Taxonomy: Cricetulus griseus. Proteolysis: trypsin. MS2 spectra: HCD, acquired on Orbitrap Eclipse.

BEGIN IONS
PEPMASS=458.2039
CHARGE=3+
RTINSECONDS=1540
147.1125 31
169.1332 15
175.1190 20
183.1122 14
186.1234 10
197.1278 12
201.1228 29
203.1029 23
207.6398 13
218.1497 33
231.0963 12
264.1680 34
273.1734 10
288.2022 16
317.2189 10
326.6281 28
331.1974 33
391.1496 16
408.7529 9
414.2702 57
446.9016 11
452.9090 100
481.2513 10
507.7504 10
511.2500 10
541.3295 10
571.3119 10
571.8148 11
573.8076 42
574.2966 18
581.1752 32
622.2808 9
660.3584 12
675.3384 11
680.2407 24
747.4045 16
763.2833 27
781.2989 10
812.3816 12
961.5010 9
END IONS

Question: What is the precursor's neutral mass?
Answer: The neutral mass is 1371.590 Da, from (m/z − 1.00728) × 3.

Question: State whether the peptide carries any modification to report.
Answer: Yes, it is modified: carbamidomethylation on C2 and carbamidomethylation on C8.

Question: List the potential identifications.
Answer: {"EC[+57.0215]GHDVTC[+57.0215]PVAK": "confident, 99%"}

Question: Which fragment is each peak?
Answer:
y4	414.27
y2	218.15
b5-H2O	581.18
y1	147.11
y2-NH3	201.12
b6-H2O	680.24
y5	574.30
b7-H2O++	391.15
y4++	207.64
y6	675.34
b7-H2O	781.30
y3	317.22
y11++	622.28